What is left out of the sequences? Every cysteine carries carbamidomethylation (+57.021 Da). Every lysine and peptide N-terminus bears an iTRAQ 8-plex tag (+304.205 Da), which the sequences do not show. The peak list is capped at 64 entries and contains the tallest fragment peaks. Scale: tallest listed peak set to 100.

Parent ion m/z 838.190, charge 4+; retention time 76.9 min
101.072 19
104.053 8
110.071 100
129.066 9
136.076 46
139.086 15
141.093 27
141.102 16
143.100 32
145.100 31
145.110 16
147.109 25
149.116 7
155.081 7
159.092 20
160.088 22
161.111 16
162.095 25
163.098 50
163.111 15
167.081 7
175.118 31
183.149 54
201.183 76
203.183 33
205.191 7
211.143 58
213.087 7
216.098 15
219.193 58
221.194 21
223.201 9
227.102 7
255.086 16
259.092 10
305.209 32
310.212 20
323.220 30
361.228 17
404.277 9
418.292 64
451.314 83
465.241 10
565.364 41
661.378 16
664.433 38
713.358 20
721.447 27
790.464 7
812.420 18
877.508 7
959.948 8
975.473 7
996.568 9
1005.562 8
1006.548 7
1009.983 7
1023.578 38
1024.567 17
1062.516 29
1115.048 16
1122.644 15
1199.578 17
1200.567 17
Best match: IFVGSSQVPIVFENTDLHSYVVMNHGR, probability 99%
Modifications: only the fixed ones
Molecular formula: C144[13C]7H233N40[15N]O43S
Theoretical neutral mass: 3348.7232 Da
Explained intensity: 37%
Bond coverage: 13 of 26
Residues whose order the peaks leave open: S5-Q7, P9-V11, F12-L17, V22-G26
Assigned peaks: immonium H 110.07; b1 418.29; immonium Y 136.08; b2 565.36; b7 1023.58; b3 664.43; y1 175.12; y9 1062.52; b4 721.45; internal VPI 310.21; y6 713.36; immonium Q 101.07; y7 812.42; y10 1199.58; b8 1122.64; y16(2+) 959.95; b7-H2O 1005.56; immonium M 104.05; b7-NH3 1006.55; b5-H2O 790.46; b6-H2O 877.51; y8 975.47

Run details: Sampled organism(s): Homo sapiens. The sample: material: uterosacral ligament connective tissue. For digestion, trypsin was used. The peptides were measured on Q Exactive.